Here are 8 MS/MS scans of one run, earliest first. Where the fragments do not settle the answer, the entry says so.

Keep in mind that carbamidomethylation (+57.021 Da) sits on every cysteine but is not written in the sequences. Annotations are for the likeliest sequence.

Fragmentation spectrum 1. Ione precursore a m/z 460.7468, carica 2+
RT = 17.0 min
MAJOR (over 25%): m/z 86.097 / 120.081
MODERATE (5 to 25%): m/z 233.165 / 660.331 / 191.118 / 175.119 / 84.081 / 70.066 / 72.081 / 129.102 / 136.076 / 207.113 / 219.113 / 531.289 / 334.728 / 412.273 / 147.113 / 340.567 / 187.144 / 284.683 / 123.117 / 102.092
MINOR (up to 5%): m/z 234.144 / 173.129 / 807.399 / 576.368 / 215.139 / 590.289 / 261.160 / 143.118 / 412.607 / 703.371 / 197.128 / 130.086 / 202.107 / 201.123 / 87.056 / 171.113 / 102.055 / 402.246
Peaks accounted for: imm(L/I) at 86.097, imm(N) at 87.056, imm(E) at 102.055, imm(F) at 120.081, y1 at 175.119, a2 at 233.165, b2 at 261.160, y3 at 402.246, y4 at 531.289, y5 at 660.331, y6 at 807.399
Candidate peptides:
#1 LFEENLR (0.80)
Measured neutral mass: 919.479 Da

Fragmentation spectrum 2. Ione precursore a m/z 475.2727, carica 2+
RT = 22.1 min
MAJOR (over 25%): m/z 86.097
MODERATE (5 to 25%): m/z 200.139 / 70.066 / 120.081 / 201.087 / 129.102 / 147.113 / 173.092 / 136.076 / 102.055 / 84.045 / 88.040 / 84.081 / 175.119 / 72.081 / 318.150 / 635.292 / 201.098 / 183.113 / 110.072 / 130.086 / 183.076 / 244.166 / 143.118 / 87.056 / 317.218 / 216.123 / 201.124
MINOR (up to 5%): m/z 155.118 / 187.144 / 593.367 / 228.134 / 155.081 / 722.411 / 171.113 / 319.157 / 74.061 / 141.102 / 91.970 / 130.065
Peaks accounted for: imm(E-H2O) at 84.045, imm(K-NH3) at 84.081, imm(L/I) at 86.097, a1 at 87.056, imm(E) at 102.055, y1-H2O at 129.102, y1-NH3 at 130.086, imm(Y) at 136.076, LG-CO internal at 143.118, y1 at 147.113, LG internal at 171.113, a2 at 200.139, b2 at 228.134, y3 at 317.218, y5 at 593.367, y6 at 722.411
Candidate peptides:
#1 NLEYLGIK (0.65)
Measured neutral mass: 948.531 Da

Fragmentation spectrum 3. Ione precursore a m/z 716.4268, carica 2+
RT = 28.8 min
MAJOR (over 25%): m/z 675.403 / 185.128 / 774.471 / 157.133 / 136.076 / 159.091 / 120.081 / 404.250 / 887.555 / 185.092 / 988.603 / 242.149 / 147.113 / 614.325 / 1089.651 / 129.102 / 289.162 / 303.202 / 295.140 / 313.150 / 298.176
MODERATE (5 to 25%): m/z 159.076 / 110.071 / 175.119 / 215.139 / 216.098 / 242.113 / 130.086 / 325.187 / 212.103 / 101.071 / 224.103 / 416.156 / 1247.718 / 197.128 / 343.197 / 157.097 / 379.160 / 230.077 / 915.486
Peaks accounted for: none made
Candidate peptides: no reliable match
Measured neutral mass: 1430.839 Da

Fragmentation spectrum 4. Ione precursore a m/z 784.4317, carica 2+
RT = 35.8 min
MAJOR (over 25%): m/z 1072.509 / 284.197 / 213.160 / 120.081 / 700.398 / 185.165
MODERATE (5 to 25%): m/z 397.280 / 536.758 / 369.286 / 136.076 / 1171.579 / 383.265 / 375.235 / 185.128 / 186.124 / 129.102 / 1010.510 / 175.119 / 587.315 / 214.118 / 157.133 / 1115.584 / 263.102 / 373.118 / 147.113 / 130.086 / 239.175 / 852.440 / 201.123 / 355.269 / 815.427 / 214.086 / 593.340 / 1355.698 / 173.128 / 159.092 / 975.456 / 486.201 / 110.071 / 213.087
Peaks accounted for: none made
Candidate peptides: not identified
Measured neutral mass: 1566.849 Da

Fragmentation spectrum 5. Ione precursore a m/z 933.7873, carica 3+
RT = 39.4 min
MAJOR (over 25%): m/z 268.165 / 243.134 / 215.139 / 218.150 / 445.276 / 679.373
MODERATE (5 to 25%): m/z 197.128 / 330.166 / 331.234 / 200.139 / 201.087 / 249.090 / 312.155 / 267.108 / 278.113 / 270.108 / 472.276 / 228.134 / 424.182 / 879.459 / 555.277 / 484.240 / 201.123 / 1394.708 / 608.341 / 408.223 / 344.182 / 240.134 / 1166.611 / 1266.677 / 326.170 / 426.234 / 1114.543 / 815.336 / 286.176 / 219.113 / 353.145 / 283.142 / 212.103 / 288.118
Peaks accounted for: none made
Candidate peptides: unidentified
Measured neutral mass: 2798.340 Da

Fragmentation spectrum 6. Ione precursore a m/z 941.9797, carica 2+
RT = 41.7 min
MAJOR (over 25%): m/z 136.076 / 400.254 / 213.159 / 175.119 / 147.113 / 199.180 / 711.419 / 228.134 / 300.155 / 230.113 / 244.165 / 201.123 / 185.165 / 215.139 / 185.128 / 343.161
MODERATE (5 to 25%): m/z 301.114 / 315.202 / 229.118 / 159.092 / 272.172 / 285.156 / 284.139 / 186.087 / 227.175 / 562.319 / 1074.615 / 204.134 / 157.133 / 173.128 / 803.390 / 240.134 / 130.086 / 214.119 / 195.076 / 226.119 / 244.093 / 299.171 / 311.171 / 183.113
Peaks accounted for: none made
Candidate peptides: none found
Measured neutral mass: 1881.945 Da

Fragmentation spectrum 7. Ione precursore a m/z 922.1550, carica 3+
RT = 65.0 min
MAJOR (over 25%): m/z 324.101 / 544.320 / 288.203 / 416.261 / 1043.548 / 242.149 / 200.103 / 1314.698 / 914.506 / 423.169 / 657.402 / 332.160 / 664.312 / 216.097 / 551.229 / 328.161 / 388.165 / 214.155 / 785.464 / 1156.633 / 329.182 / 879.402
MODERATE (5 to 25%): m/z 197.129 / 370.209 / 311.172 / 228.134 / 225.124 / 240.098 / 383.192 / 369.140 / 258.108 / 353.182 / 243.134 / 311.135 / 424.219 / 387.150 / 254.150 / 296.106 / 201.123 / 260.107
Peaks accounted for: none made
Candidate peptides: unidentified
Measured neutral mass: 2763.443 Da

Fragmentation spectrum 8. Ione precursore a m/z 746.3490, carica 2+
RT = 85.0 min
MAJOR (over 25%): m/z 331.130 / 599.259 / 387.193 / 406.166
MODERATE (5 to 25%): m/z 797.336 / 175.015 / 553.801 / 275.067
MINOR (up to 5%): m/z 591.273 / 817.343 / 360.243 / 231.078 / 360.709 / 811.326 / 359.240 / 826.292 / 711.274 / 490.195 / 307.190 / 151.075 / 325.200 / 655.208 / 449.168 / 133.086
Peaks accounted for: none made
Candidate peptides: not identified
Measured neutral mass: 1490.683 Da

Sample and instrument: Digest: trypsin. The fragmentation method was HCD, and the measurements were made on Q Exactive.